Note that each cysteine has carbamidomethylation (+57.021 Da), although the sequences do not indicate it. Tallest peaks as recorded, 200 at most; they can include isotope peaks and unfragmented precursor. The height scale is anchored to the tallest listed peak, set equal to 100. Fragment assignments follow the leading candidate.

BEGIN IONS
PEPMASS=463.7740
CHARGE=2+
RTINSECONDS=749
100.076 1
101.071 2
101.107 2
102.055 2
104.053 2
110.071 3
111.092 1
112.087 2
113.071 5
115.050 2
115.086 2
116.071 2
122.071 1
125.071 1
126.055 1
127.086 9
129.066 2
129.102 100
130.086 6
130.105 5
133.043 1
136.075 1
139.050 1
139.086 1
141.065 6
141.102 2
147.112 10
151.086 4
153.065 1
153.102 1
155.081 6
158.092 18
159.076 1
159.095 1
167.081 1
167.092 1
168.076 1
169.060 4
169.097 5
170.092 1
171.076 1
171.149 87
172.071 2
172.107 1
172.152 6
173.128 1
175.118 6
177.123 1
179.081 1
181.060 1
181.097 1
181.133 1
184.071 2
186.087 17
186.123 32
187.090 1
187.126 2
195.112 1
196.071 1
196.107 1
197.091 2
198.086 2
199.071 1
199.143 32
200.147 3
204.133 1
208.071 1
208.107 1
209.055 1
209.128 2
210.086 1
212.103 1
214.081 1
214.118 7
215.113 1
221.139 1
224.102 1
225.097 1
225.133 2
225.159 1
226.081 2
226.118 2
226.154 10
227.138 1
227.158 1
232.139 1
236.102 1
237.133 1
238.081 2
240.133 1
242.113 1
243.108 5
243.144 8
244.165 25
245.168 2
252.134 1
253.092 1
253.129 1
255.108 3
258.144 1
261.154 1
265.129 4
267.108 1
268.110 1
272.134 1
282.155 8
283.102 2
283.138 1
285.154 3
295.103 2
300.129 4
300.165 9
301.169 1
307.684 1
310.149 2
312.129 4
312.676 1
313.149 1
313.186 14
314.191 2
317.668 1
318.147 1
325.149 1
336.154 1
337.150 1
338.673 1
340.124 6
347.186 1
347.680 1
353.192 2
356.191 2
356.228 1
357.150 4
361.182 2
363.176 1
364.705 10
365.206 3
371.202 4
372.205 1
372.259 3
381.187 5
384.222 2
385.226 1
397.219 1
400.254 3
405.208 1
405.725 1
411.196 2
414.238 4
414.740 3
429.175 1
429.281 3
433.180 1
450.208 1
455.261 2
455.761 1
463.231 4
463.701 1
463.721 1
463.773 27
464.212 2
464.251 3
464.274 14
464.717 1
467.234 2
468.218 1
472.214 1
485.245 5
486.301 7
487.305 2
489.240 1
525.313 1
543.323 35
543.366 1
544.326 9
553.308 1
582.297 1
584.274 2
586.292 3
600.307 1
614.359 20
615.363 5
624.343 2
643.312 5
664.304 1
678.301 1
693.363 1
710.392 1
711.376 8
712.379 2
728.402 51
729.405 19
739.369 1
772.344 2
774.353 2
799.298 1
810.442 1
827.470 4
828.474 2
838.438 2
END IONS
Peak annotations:
  101.071 int(AG-CO)
  101.107 Imm-K
  115.050 int(GG)
  129.066 int(AG)
  129.102 y1-H2O
  130.086 y1-NH3
  130.105 y1-H2O M+1
  147.112 y1
  158.092 int(NA-CO)
  159.095 int(NA-CO) M+1
  171.149 a2
  172.071 int(GGG)
  172.152 a2 M+1
  181.133 b2-H2O
  186.087 int(NA)
  186.123 int(GK)
  187.090 int(NA) M+1
  187.126 int(GK) M+1
  199.143 b2
  200.147 b2 M+1
  214.118 int(VN)
  226.154 y2-H2O
  227.138 y2-NH3
  227.158 y2-H2O M+1
  243.108 int(NAG)
  243.144 int(GGK)
  244.165 y2
  245.168 y2 M+1
  285.154 int(VNA)
  300.129 int(NAGG)
  300.165 int(GGGK)
  301.169 int(GGGK) M+1
  307.684 y7++
  313.186 b3
  314.191 b3 M+1
  356.191 y8-NH3++
  356.228 a4
  364.705 y8++
  365.206 y8++ M+1
  372.259 y3
  384.222 b4
  385.226 b4 M+1
  405.725 y9-NH3++
  414.238 y9++
  414.740 y9++ M+1
  429.281 y4
  455.261 parent-NH3++
  455.761 parent-NH3++ M+1
  463.773 parent++
  464.274 parent++ M+1
  486.301 y5
  487.305 y5 M+1
  543.323 y6
  544.326 y6 M+1
  614.359 y7
  615.363 y7 M+1
  711.376 y8-NH3
  712.379 y8-NH3 M+1
  728.402 y8
  729.405 y8 M+1
  810.442 y9-NH3
  827.470 y9
  828.474 y9 M+1
Top hit: VVNAGGGKPK
Probability: 99%
Mods: none
Formula: C40H71N13O12
Theoretical neutral mass: 925.5345 Da
Error: -1.2 ppm
Matched intensity: 73%
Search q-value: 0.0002
Neutral mass: 925.533 Da
Residues whose order the peaks leave open: none
Likely interfering peptide: GPMGPQGER, charge 2, m/z 464.72; its peaks: b2 155.081, y1 175.118, y3 361.182, y4 489.240, y5 586.292, y6 643.312, y7 774.353

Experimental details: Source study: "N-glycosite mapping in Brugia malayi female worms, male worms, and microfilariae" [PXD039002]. Sample species: Brugia malayi. Sample conditions: material: microfilariae; time: microfilariae; treatment: PNGase F deglycosylation in 18O water; extract: total tryptic peptides (no enrichment). enzyme=trypsin. Instrument: Q Exactive (fragmentation by HCD).